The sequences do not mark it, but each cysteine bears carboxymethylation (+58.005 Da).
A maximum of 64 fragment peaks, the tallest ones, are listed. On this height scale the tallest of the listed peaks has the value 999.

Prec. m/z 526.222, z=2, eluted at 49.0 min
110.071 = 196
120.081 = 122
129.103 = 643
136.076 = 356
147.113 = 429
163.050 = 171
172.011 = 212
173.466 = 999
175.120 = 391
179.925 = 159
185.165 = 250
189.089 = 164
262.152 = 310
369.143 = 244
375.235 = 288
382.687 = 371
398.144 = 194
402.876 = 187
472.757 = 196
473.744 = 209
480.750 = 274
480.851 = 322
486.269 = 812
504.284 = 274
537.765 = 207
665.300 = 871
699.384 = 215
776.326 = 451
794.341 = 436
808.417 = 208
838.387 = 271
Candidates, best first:
#1 EGAECELSR 99%
Mods: only the fixed ones | Theoretical neutral mass: 1050.4288 Da | Intensity explained: 39% | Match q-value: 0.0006 | Protein match: Stromal interaction molecule 2 (STIM2, Q9P246) | Species: Homo sapiens
Identified fragments: y5 (665.300); y4-18 (486.269); y6-18 (776.326); y6 (794.341); y1 (175.120); y2 (262.152); y3 (375.235); y4 (504.284); b4-18 (369.143)

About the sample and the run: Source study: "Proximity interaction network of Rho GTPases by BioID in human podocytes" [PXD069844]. This sample is of Homo sapiens origin. The sample: material: immortalized podocytes, streptavidin pulldown; treatment: BioID bait Rac1; genotype: wild type. The protease used was trypsin. Instrument | Orbitrap Fusion.